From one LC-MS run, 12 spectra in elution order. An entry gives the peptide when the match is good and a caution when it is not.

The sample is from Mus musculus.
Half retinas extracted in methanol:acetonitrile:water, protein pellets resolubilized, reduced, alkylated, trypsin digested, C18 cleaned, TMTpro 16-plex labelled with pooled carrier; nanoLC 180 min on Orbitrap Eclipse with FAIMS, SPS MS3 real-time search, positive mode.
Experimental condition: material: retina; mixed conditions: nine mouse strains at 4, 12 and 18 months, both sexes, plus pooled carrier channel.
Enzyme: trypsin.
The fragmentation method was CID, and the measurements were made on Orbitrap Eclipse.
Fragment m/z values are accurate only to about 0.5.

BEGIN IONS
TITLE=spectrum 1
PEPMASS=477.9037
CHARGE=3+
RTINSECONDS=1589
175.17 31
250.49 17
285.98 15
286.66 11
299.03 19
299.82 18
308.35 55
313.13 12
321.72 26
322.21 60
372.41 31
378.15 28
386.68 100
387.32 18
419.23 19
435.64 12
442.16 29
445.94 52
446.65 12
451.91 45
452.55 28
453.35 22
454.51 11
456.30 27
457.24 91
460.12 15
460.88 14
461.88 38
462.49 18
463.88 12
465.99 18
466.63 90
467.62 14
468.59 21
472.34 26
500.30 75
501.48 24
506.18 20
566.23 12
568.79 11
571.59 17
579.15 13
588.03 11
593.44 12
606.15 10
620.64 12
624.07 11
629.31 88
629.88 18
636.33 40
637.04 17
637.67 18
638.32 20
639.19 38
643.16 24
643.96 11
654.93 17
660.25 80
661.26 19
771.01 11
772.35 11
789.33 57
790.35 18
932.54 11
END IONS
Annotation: y1 +R (175.17), y4 +PLD (500.30), y5 +C(+57.02) (660.25), y6 +E (789.33), y7++ +H (463.88), b1 +(+304.21)-N (419.23), b3++ +SH (322.21), b4 +E (772.35), b4++ (386.68), b5++ +C(+57.02) (466.63), b8++ +PLD (629.31), b2 or b6-H2O++ (506.18), y4 iso1 (501.48), y5 iso1 (661.26), y6 iso1 (790.35)
Best hit: (+304.21)-NSHEC(+57.02)PLDR, probability 0.99
PTMs: a TMTpro tag on the N-terminus and carbamidomethylation on C5; Elemental formula: C52[13C]7H95N17[15N]2O20S; Error: -0.3 ppm; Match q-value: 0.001; Source protein: Protein GPR108 (Gpr108, Q91WD0); Observed mass: 1430.689 Da

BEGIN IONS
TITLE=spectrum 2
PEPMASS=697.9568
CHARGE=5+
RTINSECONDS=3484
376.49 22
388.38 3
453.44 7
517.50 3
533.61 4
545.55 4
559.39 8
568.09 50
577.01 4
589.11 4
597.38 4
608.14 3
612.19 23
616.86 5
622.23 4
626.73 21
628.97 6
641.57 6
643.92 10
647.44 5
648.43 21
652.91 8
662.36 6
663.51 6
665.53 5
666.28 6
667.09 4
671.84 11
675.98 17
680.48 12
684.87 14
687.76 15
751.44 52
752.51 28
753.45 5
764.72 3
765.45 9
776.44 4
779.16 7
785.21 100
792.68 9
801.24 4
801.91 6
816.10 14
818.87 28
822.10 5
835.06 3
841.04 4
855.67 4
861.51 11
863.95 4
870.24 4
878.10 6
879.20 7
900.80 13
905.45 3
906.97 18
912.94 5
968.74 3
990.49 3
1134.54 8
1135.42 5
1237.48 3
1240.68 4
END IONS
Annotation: y5 (597.38), y7 +PG (751.44), y7++ (376.49), y19+++ (785.21), y20+++ +T (818.87), b3 +(+304.21)-EVE (662.36), b4 +N (776.44), b5 +E (905.45), b7 +QT (1134.54), b7++ (568.09), y8-H2O or y21+++ (861.51), y7 iso1 (752.51), b7 iso1 (1135.42)
Best hit: (+304.21)-EVENEQTPVSEPEEEK(+304.21)GSQPGPPVER, probability 0.90
PTMs: a TMTpro tag on the N-terminus and a TMTpro tag on K16; Elemental formula: C136[13C]14H239N35[15N]4O55; Error: +0.6 ppm; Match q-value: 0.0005; Source protein: Band 4.1-like protein 2 (Epb41l2, O70318); Observed mass: 3484.748 Da

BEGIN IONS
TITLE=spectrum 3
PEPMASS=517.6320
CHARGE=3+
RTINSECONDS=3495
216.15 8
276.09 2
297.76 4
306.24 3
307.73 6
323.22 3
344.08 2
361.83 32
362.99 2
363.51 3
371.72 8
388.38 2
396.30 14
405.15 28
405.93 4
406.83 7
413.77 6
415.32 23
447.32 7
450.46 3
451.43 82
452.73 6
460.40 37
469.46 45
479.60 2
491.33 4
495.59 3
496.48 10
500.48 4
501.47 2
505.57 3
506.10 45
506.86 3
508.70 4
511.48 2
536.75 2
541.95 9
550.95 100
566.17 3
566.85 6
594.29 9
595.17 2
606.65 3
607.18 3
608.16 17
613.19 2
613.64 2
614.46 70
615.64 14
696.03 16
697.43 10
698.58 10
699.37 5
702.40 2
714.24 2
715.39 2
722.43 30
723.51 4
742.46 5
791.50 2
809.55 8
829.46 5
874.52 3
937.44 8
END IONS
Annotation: y1 +K(+304.21) (451.43), y2 +Y (614.46), y3 +Q (742.46), y4 +S (829.46), y4++ (415.32), y5++ +Q (479.60), b2 +(+304.21)-AA (447.32), b3 +F (594.29), b4 +Q (722.43), b4++ (361.83), b5 +S (809.55), b5++ (405.15), b6 +Q (937.44), b6++ (469.46), b7++ +Y (550.95), b5-H2O++ (396.30), b6-H2O++ (460.40), b7-H2O++ (541.95), b3 iso1 (595.17), y2 iso1 (615.64), b4 iso1 (723.51)
Best hit: (+304.21)-AAFQSQYK(+304.21), probability 0.99
PTMs: a TMTpro tag on the N-terminus and a TMTpro tag on K8; Elemental formula: C59[13C]14H113N13[15N]4O19; Error: -0.5 ppm; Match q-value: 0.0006; Source protein: ATP-dependent RNA helicase DDX42 (Ddx42, Q810A7); Observed mass: 1549.874 Da

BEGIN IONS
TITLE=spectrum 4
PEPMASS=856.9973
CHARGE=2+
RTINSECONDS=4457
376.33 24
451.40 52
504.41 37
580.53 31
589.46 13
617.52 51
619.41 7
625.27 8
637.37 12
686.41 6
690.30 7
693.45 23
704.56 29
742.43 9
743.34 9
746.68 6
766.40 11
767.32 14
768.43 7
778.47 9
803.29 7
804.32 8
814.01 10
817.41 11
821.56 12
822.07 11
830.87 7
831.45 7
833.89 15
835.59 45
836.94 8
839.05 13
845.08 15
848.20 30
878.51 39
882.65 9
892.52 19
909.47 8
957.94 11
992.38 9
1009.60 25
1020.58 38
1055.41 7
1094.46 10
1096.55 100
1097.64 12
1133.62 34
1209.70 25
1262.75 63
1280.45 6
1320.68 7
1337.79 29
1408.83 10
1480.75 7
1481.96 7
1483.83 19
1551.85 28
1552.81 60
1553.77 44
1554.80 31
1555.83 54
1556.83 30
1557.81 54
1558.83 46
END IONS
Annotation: y1 +K(+304.21) (451.40), y2 +E (580.53), y3 +L (693.45), y4 +Q (821.56), y5 +G (878.51), y6 +M (1009.60), y7 +S (1096.55), y8 +I (1209.70), y9 +Q (1337.79), b1 +(+304.21)-A (376.33), b2 +Q (504.41), b3 +I (617.52), b4 +S (704.56), b5 +M (835.59), b6 +G (892.52), b7 +Q (1020.58), b8 +L (1133.62), b9 +E (1262.75), y9-NH3 (1320.68), b4-H2O (686.41), a3 (589.46), precursor-H2O++ (848.20), y7 iso1 (1097.64)
Best hit: (+304.21)-AQISMGQLEK(+304.21), probability 0.99
PTMs: a TMTpro tag on the N-terminus and a TMTpro tag on K10; Elemental formula: C62[13C]14H131N15[15N]4O22S; Error: +0.7 ppm; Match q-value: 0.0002; Source protein: Carbonic anhydrase 14 (Ca14, Q9WVT6); Observed mass: 1711.980 Da

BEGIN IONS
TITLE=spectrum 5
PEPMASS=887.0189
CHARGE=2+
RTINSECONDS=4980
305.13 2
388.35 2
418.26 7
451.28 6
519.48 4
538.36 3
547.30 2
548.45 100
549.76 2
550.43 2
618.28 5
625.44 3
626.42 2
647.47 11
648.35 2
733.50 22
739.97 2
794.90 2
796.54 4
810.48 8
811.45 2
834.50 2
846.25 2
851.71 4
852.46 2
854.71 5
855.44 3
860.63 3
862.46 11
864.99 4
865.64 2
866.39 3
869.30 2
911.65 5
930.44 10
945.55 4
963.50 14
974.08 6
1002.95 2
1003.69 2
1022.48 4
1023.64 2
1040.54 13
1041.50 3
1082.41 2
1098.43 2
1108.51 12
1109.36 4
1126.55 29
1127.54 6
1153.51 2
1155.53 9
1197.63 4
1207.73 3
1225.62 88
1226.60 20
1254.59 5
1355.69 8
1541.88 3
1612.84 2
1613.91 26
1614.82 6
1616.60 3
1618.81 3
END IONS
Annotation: y1 +K(+304.21) (451.28), y2 +P (548.45), y4 +TM(+15.99) (796.54), y6 +MI (1040.54), b4 (733.50), b8 (1225.62), y6-H2O (1022.48), b8-H2O (1207.73), a8 (1197.63), y6-H2O iso1 (1023.64), y6 iso1 (1041.50), b8 iso1 (1226.60)
Best hit: (+304.21)-FAPIMITM(+15.99)PK(+304.21), probability 0.95
PTMs: a TMTpro tag on the N-terminus, oxidation on M8 and a TMTpro tag on K10; Elemental formula: C70[13C]14H139N13[15N]4O19S2; Error: +0.4 ppm; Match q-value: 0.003; Source protein: Cartilage intermediate layer protein 1 (Cilp, Q66K08); Observed mass: 1772.023 Da

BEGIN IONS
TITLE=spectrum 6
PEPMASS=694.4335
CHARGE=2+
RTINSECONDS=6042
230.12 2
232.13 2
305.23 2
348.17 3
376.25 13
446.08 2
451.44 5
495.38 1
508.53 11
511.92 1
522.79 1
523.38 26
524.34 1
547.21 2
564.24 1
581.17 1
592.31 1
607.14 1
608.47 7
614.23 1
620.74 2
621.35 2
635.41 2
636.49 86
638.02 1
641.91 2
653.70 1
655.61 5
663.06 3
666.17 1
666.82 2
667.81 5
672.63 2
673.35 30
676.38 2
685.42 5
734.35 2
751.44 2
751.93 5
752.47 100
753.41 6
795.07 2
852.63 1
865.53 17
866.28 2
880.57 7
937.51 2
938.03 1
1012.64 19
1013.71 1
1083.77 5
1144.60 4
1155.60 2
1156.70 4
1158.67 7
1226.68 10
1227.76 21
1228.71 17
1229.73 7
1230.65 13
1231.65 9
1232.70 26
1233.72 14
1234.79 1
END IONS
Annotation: y1 +K(+304.21) (451.44), y2 +G (508.53), y3 +F (655.61), y4 +P (752.47), y5 +L (865.53), y6 +F (1012.64), b1 +(+304.21)-A (376.25), b2 +F (523.38), b3 +L (636.49), b5 +PF (880.57), b6 +G (937.51), a1 (348.17), a3 (608.47), precursor-H2O++ (685.42), b2 iso1 (524.34), y4 iso1 (753.41), y6 iso1 (1013.71)
Best hit: (+304.21)-AFLPFGK(+304.21), probability 0.99
PTMs: a TMTpro tag on the N-terminus and a TMTpro tag on K7; Elemental formula: C56[13C]14H108N10[15N]4O14; Error: +0.3 ppm; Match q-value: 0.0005; Observed mass: 1386.852 Da

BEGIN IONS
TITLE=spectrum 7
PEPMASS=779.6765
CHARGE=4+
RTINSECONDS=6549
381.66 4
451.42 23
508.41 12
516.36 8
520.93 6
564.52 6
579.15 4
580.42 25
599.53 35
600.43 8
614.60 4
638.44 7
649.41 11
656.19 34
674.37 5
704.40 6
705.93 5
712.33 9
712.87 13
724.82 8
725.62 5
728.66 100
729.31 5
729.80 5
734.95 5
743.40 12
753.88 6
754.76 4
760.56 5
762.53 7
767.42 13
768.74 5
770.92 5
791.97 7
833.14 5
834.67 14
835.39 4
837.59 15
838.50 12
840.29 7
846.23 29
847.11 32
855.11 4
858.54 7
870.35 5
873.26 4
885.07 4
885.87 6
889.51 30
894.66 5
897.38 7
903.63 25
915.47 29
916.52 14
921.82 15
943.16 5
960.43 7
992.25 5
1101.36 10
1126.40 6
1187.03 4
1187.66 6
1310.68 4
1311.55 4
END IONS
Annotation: y1 +K(+304.21) (451.42), y2 +E (580.42), y3 +Y (743.40), y4 +D (858.54), y5 +G (915.47), y6++ +K(+304.21) (674.37), y7++ +T (724.82), y9++ +DE (847.11), y10++ +L (903.63), b3 +(+304.21)-YGI (638.44), b8++ (599.53), b9 +I (1310.68), b9++ (656.19), b10++ +L (712.87), b12++ +DE (834.67), b13++ +T (885.07), b14++ +K(+304.21) (1101.36), y5-H2O (897.38), y5 iso1 (916.52), b9 iso1 (1311.55)
Best hit: (+304.21)-YGISLC(+57.02)QAILDETK(+304.21)GDYEK(+304.21), probability 0.99
PTMs: a TMTpro tag on the N-terminus, carbamidomethylation on C6, a TMTpro tag on K14 and a TMTpro tag on K19; Elemental formula: C120[13C]21H226N26[15N]6O43S; Error: +1.3 ppm; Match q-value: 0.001; Source protein: Annexin A1 (Anxa1, P10107); Observed mass: 3114.677 Da

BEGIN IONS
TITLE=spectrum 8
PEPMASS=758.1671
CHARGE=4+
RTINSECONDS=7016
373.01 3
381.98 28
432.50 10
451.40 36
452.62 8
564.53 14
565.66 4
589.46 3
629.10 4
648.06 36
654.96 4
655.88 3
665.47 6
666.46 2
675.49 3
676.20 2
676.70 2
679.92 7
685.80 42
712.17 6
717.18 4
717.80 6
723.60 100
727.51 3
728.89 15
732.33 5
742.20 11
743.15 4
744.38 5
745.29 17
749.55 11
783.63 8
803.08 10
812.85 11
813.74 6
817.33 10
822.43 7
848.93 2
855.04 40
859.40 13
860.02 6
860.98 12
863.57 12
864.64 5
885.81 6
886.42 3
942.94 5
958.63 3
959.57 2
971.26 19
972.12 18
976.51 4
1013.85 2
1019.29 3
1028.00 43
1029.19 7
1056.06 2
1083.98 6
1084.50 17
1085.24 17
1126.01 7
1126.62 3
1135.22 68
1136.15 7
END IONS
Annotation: y1 +K(+304.21) (451.40), y2 +L (564.53), y3 +T (665.47), y4++ +P (381.98), y5 +T (863.57), y5++ (432.50), b14++ (971.26), b15++ +L (1028.00), b16++ +L (1084.50), y2 iso1 (565.66), y3 iso1 (666.46), y5 iso1 (864.64)
Best hit: (+304.21)-AIYIHC(+57.02)DMFSVQNGLLTPTLK(+304.21), probability 0.99
PTMs: a TMTpro tag on the N-terminus, carbamidomethylation on C6 and a TMTpro tag on K21; Elemental formula: C125[13C]14H223N29[15N]4O37S2; Error: +0.6 ppm; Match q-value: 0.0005; Source protein: Long-chain-fatty-acid--CoA ligase 6 (Acsl6, Q91WC3); Observed mass: 3028.639 Da

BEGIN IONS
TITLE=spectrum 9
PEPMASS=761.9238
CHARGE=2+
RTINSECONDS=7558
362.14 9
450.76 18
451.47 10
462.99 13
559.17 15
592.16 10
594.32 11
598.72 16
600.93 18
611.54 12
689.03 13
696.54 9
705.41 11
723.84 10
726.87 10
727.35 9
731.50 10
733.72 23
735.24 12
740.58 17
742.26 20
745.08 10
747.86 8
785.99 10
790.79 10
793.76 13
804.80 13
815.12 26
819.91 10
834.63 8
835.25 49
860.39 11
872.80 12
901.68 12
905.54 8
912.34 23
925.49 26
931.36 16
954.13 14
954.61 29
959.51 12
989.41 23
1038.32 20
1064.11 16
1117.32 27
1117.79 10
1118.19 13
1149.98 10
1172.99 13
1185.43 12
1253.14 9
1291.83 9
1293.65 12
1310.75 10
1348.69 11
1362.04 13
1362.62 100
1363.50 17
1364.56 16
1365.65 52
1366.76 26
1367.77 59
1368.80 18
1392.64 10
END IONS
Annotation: y7 (931.36), y8 +W (1117.32), y8++ (559.17), b2 +(+304.21)-TW (592.16), b3 +L (705.41), b5 +GY (925.49), b6 +L (1038.32), b7 +F (1185.43), b8 +Y (1348.69)
Best hit: (+304.21)-TWLGYLFYR, probability 0.90
PTMs: a TMTpro tag on the N-terminus; Elemental formula: C70[13C]7H108N14[15N]2O16; Error: +1.7 ppm; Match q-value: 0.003; Source protein: Probable thioesterase PNKD (Pnkd, Q69ZP3); Observed mass: 1521.833 Da

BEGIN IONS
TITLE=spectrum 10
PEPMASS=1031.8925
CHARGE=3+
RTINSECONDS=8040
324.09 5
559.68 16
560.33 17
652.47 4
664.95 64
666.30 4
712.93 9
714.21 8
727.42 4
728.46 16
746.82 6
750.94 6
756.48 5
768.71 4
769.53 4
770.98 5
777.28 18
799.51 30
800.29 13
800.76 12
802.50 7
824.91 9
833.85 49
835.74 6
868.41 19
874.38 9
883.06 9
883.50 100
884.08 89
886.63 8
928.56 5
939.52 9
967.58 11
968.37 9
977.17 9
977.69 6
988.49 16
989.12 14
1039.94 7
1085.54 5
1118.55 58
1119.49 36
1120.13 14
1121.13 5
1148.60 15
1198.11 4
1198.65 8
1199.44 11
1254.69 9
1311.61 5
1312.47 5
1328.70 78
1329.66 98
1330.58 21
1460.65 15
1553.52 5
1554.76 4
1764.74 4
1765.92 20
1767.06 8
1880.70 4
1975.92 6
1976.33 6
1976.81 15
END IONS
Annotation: y10 (1118.55), y10++ (559.68), y12 +PI (1328.70), y12++ (664.95), y14++ +LV (770.98), y15++ +E (835.74), y18++ +GPE (977.17), y22++ (1148.60), b3 +(+304.21)-LFY (728.46), b4 +A (799.51), b9 (1198.65), b11++ +PE (712.93), b13++ +EL (833.85), b14 +V (1765.92), b14++ (883.50), b16 +PI (1975.92), b16++ (988.49), b25++ (1460.65), y17-H2O++ (939.52), y25-H2O++ (1329.66), b13-H2O++ (824.91), b14-H2O++ (874.38), y10 iso1 (1119.49), b14 iso1 (1767.06)
Best hit: (+304.21)-LFYAPTSGGPEELVPIPGNTNYAILR, probability 0.90
PTMs: a TMTpro tag on the N-terminus; Elemental formula: C137[13C]7H222N32[15N]2O41; Error: +1.6 ppm; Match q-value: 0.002; Source protein: Collagen alpha-1(XII) chain (Col12a1, Q60847); Observed mass: 3092.656 Da

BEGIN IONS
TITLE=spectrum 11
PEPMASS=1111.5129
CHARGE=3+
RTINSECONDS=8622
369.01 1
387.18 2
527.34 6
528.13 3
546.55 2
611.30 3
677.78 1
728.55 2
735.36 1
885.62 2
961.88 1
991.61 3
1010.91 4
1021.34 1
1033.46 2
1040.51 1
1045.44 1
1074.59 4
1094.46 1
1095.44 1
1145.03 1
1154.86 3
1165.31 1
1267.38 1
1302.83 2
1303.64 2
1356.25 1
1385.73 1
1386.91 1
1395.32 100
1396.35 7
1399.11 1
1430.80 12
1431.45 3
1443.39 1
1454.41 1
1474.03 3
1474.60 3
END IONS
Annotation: y2 +C(+57.02)K(+304.21) (611.30), y5 +C(+57.02)GY (991.61), y19++ (1302.83), y23++ (1474.03), b3 +(+42.01)-ASW (387.18), b5-H2O (527.34)
Best hit: (+42.01)-ASWSAPSPSLVEYFEGQTSFQC(+57.02)GYC(+57.02)K(+304.21), probability 0.60
Observed mass: 3331.517 Da

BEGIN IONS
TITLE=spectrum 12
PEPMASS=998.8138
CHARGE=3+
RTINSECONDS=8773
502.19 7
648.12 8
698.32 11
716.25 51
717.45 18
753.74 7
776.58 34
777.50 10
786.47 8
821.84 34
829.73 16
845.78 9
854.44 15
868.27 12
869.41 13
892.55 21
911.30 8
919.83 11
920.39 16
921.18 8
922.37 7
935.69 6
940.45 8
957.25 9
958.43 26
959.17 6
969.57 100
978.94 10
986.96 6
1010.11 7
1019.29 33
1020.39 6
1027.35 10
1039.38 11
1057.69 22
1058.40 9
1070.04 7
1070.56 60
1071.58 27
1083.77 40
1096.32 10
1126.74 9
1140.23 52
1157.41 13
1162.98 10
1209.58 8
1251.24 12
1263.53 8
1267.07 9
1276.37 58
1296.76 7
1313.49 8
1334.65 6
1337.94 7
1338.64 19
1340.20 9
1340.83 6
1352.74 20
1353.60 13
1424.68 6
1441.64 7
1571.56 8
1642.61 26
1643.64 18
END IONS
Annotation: y7 (716.25), y9 +EL (958.43), y10 +V (1057.69), y13 +PVV (1352.74), b4 (854.44), b6 +SE (1070.56), b8 +PE (1296.76), b10 +DC(+57.02) (1571.56), b10++ (786.47), b11 +A (1642.61), b11++ (821.84), b13++ +PV (920.39), b14++ +V (969.57), b15++ +V (1019.29), b16++ +E (1083.77), b17++ +L (1140.23), b21++ (1338.64), y7-H2O (698.32), y9-H2O (940.45), y13-H2O (1334.65), b15-H2O++ (1010.11), y7 iso1 (717.45), b6 iso1 (1071.58), y13 iso1 (1353.60), b11 iso1 (1643.64)
Best hit: (+304.21)-WDFTSEPEDC(+57.02)APVVVELPEGIETA, probability 0.90
PTMs: a TMTpro tag on the N-terminus and carbamidomethylation on C10; Elemental formula: C127[13C]7H201N27[15N]2O46S; Error: +0.6 ppm; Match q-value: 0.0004; Source protein: Protein AAR2 homolog (Aar2, Q9D2V5); Observed mass: 2993.420 Da